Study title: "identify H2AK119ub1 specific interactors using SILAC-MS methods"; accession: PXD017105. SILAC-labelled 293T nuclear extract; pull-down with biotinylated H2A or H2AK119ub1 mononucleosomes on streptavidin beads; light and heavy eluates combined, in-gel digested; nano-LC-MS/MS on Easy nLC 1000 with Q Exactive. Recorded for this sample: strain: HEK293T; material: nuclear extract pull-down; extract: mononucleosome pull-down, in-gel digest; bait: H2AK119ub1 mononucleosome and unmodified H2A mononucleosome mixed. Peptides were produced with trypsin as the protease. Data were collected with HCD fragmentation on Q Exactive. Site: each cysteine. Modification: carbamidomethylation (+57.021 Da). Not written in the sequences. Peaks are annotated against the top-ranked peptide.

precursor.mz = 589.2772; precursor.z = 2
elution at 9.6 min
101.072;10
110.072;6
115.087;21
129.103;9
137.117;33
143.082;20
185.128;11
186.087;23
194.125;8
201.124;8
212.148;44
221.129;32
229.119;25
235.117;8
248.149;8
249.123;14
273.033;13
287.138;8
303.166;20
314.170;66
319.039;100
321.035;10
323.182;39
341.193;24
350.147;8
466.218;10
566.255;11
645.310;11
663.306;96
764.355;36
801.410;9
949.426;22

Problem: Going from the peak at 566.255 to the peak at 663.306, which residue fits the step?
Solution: The distance between the peaks is 97.051, which fits the residue mass of proline (P), 97.053.

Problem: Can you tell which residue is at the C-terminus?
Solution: R = arginine.

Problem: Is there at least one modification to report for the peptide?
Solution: Yes, the peptide carries a heavy SILAC label on R10.

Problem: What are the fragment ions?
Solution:
mz,ion
185.128,y(1)
314.170,y(2)
566.255,y(4)
663.306,y(5)
764.355,y(6)
949.426,y(8)
229.119,b(2)
645.310,y(5)-H2O
466.218,y(8)-H2O^2
201.124,a(2)
350.147,int PHD
101.072,imm. Q
110.072,imm. H

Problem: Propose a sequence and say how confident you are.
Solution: {"LDGQTPHDER(+10.01)": 0.99}

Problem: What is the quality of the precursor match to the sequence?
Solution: Calc. m/z 589.2772, error 0.0 ppm.

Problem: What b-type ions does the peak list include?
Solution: b2.